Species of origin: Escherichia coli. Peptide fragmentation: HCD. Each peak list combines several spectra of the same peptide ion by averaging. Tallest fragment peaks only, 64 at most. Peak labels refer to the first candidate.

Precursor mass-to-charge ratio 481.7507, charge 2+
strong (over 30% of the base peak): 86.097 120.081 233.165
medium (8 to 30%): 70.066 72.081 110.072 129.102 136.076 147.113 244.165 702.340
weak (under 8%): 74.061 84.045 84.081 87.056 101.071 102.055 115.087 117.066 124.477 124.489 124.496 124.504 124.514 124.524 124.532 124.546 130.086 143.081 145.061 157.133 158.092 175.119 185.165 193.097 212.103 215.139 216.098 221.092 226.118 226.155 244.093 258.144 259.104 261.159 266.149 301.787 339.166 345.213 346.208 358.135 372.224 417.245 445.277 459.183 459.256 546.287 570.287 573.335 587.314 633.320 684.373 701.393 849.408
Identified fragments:
- 147.113: y(1)
- 244.165: y(2)
- 345.213: y(3)
- 459.256: y(4)
- 587.314: y(5)
- 702.340: y(6)
- 849.408: y(7)
- 261.159: b(2)
- 129.102: y(1)-H2O
- 130.086: y(1)-NH3
- 226.155: y(2)-H2O
- 570.287: y(5)-NH3
- 233.165: a(2)
- 216.098: internal-NT
- 244.093: internal-DQ
- 358.135: internal-DQN
- 459.183: internal-DQNT
- 70.066: imm(P)
- 74.061: imm(T)
- 84.045: imm(Q-NH3)
- 84.081: imm(K-NH3)
- 86.097: imm(L/I)
- 87.056: imm(N)
- 101.071: imm(Q)
- 120.081: imm(F)
Peptide call: LFDQNTPK
Reliability: 0.99
Other contenders: n/a
Mods: none
Monoisotopic mass: 961.4869 Da
Order not shown by the fragments: none